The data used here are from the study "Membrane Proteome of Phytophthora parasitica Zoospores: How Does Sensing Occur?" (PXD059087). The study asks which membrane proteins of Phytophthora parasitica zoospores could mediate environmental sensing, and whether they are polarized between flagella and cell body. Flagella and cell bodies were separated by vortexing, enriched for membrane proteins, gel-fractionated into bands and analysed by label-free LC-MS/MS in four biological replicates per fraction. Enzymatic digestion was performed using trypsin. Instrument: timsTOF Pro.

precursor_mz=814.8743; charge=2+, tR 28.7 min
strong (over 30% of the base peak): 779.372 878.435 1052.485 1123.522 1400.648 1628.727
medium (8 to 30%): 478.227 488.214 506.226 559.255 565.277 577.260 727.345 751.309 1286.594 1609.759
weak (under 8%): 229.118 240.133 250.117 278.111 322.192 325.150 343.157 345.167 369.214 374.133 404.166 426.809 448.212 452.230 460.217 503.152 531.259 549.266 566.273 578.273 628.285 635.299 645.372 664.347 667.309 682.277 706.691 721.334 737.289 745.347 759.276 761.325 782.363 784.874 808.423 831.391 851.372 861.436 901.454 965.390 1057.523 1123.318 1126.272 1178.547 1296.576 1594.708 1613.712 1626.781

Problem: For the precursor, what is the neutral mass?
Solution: Multiplying (m/z − 1.00728) by 2 gives a neutral mass of 1627.734 Da.

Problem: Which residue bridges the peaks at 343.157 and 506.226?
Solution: Between the peaks lies a gap of 163.069, matching tyrosine (Y), for which the residue mass is 163.063.

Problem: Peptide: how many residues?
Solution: Length: 13 residues.

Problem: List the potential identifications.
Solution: EVNYAC(pam)VDVNEFR [probable]

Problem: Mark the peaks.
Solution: {"b2+": 229.118, "y2+": 322.192, "b3-H2O+": 325.150, "b3+": 343.157, "a4+": 478.227, "b4-H2O+": 488.214, "b4+": 506.226, "a5+": 549.266, "b5-H2O+": 559.255, "y4+": 565.277, "b5+": 577.260, "y5+": 664.347, "b6+": 751.309, "y6+": 779.372, "y7+": 878.435, "b8+": 965.390, "y8+": 1052.485, "y9+": 1123.522, "y10+": 1286.594, "y11+": 1400.648}

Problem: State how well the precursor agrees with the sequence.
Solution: Computed m/z 814.8723, giving +2.4 ppm error.

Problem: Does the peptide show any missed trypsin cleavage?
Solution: Missed sites: 0.

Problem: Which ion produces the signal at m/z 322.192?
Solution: m/z 322.192 = y2+; the last 2 residues (FR), charge 1+.